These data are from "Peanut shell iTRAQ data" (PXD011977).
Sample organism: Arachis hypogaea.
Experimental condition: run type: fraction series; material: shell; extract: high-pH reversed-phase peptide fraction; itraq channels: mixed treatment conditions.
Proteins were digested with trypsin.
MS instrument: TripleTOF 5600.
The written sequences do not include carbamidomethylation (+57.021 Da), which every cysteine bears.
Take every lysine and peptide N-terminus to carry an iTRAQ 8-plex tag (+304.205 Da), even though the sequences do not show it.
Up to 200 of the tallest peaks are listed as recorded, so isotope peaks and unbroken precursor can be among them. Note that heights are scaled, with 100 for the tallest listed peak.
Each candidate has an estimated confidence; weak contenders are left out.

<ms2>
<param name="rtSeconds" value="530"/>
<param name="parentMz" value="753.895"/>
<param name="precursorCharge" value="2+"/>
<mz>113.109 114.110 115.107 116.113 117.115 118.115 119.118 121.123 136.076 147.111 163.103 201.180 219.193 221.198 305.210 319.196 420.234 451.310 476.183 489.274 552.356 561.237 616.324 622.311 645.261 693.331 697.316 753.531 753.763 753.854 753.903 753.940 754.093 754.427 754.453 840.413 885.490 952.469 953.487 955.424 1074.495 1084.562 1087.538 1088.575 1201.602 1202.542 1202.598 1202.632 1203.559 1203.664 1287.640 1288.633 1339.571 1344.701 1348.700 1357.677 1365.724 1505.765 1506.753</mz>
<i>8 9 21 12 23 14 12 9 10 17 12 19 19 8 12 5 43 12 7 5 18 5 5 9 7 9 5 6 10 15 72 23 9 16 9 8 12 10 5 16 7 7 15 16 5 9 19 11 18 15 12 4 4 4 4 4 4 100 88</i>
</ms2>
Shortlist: {"N[Deamidated]SDAFDTK": "almost certain, 99%"}
Mods: deamidation on N1; Intensity explained: 28%; Cleavages seen: 6 of 7; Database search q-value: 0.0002; Neutral mass: 1505.775 Da; Residues the ladder does not order: S2-D3
Labelled peaks:
| m/z | ion |
|---|---|
| 113.109 | tag reporter |
| 114.110 | tag reporter |
| 115.107 | tag reporter |
| 116.113 | tag reporter |
| 117.115 | tag reporter |
| 118.115 | tag reporter |
| 119.118 | tag reporter |
| 305.210 | cleaved tag |
| 420.234 | b1+ |
| 451.310 | y1+ |
| 552.356 | y2+ |
| 622.311 | b3+ |
| 693.331 | b4+ |
| 840.413 | b5+ |
| 885.490 | y5+ |
| 955.424 | b6+ |
| 1087.538 | y7+ |